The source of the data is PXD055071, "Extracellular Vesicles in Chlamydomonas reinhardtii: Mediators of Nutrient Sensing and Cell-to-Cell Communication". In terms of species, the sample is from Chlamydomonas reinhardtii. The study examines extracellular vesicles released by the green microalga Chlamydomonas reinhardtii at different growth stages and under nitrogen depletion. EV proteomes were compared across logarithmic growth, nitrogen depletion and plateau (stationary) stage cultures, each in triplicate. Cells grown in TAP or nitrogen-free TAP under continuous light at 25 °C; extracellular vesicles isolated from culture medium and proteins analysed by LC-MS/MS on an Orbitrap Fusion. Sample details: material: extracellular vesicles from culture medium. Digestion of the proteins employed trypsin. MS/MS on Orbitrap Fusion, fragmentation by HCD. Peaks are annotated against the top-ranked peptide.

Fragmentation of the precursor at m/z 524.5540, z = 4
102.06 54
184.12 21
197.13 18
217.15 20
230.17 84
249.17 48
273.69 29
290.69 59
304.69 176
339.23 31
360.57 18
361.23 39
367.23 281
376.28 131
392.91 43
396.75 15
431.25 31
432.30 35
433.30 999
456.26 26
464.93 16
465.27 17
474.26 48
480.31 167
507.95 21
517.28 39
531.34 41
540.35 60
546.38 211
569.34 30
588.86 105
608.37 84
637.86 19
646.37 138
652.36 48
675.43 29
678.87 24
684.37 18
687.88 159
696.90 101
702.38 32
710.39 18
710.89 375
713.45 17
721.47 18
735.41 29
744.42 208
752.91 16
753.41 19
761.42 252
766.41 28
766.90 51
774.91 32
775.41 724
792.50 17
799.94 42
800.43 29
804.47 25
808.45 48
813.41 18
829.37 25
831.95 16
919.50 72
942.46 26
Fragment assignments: [(376.28, "y1"), (433.30, "y2"), (217.15, "y2++"), (546.38, "y3"), (273.69, "y3++"), (675.43, "y4"), (804.47, "y5"), (919.50, "y6"), (652.36, "y9++"), (687.88, "y10++"), (744.42, "y11++"), (808.45, "y12++"), (367.23, "b1"), (184.12, "b1++"), (480.31, "b2"), (608.37, "b3"), (304.69, "b3++"), (361.23, "b4++"), (792.50, "b5"), (396.75, "b5++"), (531.34, "b7++"), (588.86, "b8++"), (392.91, "b8+++"), (646.37, "b9++"), (431.25, "b9+++"), (710.89, "b10++"), (474.26, "b10+++"), (775.41, "b11++"), (517.28, "b11+++"), (831.95, "b12++"), (678.87, "y10-H2O++"), (735.41, "y11-H2O++"), (799.94, "y12-NH3++"), (637.86, "b9-NH3++"), (702.38, "b10-NH3++"), (766.41, "b11-H2O++"), (766.90, "b11-NH3++"), (339.23, "a1"), (456.26, "internal AIRN[Deamidated]"), (102.06, "imm(E)"), (230.17, "tag ion")]
First choice: [TMT6plex]-HIQLAIRN[Deamidated]DEELGK[TMT6plex] 0.99
PTMs: a TMT 6/10/11-plex tag on the N-terminus, deamidation on N8 and a TMT 6/10/11-plex tag on K14 | Elemental formula: C86[13C]8H157N23[15N]2O28 | Matched intensity: 84% | Bond coverage: 12 of 13 | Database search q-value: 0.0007 | Precursor neutral mass: 2094.187 Da | Stretches of unproven order: I6-R7